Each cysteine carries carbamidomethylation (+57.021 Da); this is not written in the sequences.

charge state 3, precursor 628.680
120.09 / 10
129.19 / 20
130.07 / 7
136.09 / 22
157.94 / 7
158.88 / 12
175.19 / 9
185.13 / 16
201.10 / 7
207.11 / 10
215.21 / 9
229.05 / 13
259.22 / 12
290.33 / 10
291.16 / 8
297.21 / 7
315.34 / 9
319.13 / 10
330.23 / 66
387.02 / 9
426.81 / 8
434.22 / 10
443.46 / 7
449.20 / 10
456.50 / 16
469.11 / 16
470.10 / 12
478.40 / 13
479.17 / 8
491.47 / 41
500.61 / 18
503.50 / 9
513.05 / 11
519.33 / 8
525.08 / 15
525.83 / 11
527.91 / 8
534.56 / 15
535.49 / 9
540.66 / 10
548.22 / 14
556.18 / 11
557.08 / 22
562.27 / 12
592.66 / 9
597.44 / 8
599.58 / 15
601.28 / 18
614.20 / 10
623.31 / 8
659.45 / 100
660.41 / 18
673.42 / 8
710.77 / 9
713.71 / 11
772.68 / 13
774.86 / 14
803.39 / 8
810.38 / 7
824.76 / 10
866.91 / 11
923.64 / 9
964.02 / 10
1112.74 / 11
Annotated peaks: 175.19 = y1, 259.22 = a2 or y2-NH3, 330.23 = y6++, 387.02 = y7++, 491.47 = y4, 500.61 = b8++, 557.08 = b9++, 562.27 = y5, 659.45 = y6, 660.41 = y6 13C, 772.68 = y7, 1112.74 = b9
Ranked matches:
#1 (+43.01)-DKRLENLSLLPASQTR | moderate, 80%
Measured neutral mass: 1883.018 Da

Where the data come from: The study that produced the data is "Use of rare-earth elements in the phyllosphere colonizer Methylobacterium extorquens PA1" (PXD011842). Source organism: Methylorubrum extorquens PA1. Sample conditions: strain: PA1; material: bacterial cells. The enzyme used for digestion was trypsin. Run on Orbitrap Fusion, fragmented with HCD. Fragments were measured at unit resolution, so match them within 0.5 m/z.